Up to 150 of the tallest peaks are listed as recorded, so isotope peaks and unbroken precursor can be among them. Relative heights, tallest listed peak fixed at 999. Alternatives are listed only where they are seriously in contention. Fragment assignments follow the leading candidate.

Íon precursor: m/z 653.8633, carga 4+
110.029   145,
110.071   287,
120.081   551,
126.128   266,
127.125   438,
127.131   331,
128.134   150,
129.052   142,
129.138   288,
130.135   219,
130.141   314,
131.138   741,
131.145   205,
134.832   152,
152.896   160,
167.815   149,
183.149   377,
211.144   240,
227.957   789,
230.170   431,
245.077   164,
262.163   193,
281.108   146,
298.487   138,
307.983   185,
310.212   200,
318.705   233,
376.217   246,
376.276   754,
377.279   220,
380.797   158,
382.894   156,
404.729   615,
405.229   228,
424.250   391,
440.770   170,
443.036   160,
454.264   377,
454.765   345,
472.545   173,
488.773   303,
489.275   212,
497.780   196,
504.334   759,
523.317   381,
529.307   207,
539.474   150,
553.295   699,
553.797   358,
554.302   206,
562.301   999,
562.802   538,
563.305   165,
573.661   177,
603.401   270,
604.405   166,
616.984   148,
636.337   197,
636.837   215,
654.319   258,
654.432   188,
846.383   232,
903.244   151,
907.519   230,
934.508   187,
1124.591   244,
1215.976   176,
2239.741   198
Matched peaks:
376.276: y1 +K(+229.16)
504.334: y2 +Q
603.401: y3 +V
934.508: y6 +SDE
424.250: b2 +(+229.16)-GH
523.317: b3 +V
262.163: b3 2+
318.705: b4 2+ +I
376.217: b5 2+ +D
404.729: b6 2+ +G
907.519: b7 +V
454.264: b7 2+
497.780: b8 2+ +S
562.301: b9 2+ +E
488.773: b8-H2O 2+
553.295: b9-H2O 2+
183.149: internal PL-CO
211.144: internal PL
245.077: internal DE
310.212: internal PLV
110.071: immonium H
120.081: immonium F
230.170: intact tag
126.128: reporter
127.125: reporter
127.131: reporter
128.134: reporter
129.138: reporter
130.135: reporter
130.141: reporter
131.138: reporter
131.145: reporter
377.279: y1 iso1
405.229: b6 2+ iso1
454.765: b7 2+ iso1
489.275: b8-H2O 2+ iso1
553.797: b9-H2O 2+ iso1
554.302: b9-H2O 2+ iso2
562.802: b9 2+ iso1
563.305: b9 2+ iso2
604.405: y3 iso1
Top candidate: (+229.16)-GHVIDGVSEFPLVVSDEVQK(+229.16), 0.99
PTMs: a TMT 6/10/11-plex tag on the N-terminus and a TMT 6/10/11-plex tag on K20; Elemental formula: C112[13C]8H192N26[15N]2O36; Error: -0.8 ppm; Backbone bonds with an ion: 12 of 19; Measured neutral mass: 2611.424 Da; Stretches of unproven order: G1-H2, F10-V14, S15-E17

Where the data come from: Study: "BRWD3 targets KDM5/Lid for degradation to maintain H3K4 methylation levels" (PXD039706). Sample organism: Drosophila melanogaster. The digesting enzyme was trypsin. Recorded with HCD fragmentation (instrument: Orbitrap Fusion).